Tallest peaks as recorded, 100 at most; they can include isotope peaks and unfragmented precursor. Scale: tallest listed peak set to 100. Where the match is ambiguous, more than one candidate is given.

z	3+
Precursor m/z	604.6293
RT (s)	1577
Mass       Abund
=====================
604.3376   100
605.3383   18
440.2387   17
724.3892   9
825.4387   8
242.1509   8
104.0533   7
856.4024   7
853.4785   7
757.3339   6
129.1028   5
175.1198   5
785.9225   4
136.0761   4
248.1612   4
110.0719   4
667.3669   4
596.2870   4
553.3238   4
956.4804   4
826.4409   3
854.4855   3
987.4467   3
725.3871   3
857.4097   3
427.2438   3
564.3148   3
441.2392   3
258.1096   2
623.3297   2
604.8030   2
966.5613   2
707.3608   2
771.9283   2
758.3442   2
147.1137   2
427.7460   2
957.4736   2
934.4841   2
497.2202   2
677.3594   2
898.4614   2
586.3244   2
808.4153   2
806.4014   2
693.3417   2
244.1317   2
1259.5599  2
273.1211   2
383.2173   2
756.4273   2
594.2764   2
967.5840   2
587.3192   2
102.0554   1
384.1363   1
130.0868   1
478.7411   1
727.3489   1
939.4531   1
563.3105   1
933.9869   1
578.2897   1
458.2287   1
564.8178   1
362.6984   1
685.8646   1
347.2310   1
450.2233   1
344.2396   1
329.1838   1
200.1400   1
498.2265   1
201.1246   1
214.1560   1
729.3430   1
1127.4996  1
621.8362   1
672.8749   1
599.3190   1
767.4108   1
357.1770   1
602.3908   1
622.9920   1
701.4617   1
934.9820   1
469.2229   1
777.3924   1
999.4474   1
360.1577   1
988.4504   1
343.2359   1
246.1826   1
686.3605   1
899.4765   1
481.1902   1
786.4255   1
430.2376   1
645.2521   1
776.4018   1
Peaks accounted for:
175.1198  y1
383.2173  y3
440.2387  y4
553.3238  y5
667.3669  y6
724.3892  y7
362.6984  y7^2
825.4387  y8
956.4804  y9
478.7411  y9^2
757.3339  b6
856.4024  b7
987.4467  b8
1259.5599  b11
707.3608  y7-NH3
808.4153  y8-NH3
939.4531  y9-NH3
1127.4996  b10-H2O
729.3430  a6
242.1509  IGA internal
273.1211  TGN internal
360.1577  MDI internal
384.1363  HMD internal
481.1902  PHMD internal
497.2202  HMDI internal
594.2764  PHMDI internal
693.3417  PHMDIV internal
104.0533  imm M
110.0719  imm H
136.0761  imm Y
441.2392  y4+i
498.2265  HMDI internal+i
725.3871  y7+i
758.3442  b6+i
826.4409  y8+i
857.4097  b7+i
988.4504  b8+i
Sequence: YPHMDIVMTGNIGAHR (prob. 0.99)
Mods: none
Theoretical neutral mass: 1810.8607 Da
Intensity explained: 36%
Neutral mass: 1810.866 Da

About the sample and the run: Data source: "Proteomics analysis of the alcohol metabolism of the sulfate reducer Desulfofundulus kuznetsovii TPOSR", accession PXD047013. Species of origin: Desulfofundulus sp. TPOSR. Cell pellets sonicated in Tris-HCl, reduced (DTT), denatured (urea), alkylated (acrylamide), protein aggregation capture on magnetic beads, trypsin digestion, C8 cleanup; nanoLC C18 50 min gradient, Orbitrap Exploris 480 MS/MS, label-free quantification. The sample: strain: TPOSR (DSM 110707); genome: GCF_011393055.1; material: cells; treatment: lactate (20 mM) as electron donor; time: mid-exponential phase. Digestion enzyme: trypsin. Acquired on Orbitrap Exploris 480 with HCD.